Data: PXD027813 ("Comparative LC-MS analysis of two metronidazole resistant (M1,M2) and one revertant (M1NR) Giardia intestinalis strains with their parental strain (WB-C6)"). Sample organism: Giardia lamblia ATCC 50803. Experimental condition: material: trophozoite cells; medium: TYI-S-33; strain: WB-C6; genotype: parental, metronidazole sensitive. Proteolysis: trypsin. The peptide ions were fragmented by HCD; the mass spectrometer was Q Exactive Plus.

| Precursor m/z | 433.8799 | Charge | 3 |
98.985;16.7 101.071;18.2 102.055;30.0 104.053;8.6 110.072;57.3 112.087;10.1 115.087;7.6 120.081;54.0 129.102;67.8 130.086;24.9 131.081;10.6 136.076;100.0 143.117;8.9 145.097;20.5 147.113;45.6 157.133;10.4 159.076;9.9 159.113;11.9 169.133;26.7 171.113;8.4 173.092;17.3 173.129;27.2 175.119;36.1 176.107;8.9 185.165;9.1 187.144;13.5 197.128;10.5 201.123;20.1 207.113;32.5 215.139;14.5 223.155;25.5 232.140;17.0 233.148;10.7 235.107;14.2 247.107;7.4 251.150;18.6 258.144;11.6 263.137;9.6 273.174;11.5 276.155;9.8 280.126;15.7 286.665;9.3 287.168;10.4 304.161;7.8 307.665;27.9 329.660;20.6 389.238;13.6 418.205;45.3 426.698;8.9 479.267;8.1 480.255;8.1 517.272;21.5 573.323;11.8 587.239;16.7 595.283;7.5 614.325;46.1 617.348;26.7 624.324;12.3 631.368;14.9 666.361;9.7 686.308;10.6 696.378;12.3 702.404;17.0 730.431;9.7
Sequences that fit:
#1 AFHC[Carbamidomethyl]AVPVGEGR (0.99)
Modified residues: carbamidomethylation on C4
Elemental formula: C56H86N18O16S
Error: -0.9 ppm
Intensity explained: 29%
Cleavages seen: 6 of 11
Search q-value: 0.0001
Organism: Giardia intestinalis
Observed mass: 1298.618 Da
Peaks accounted for: imm(H) (110.072), imm(F) (120.081), y(6)+ (614.325), y(4)+ (418.205), y(1)+ (175.119), imm(E) (102.055), y(6)++ (307.665), y(5)+ (517.272), y(2)+ (232.140), b(5)+ (587.239), b(6)+ (686.308), imm(R-NH3) (112.087)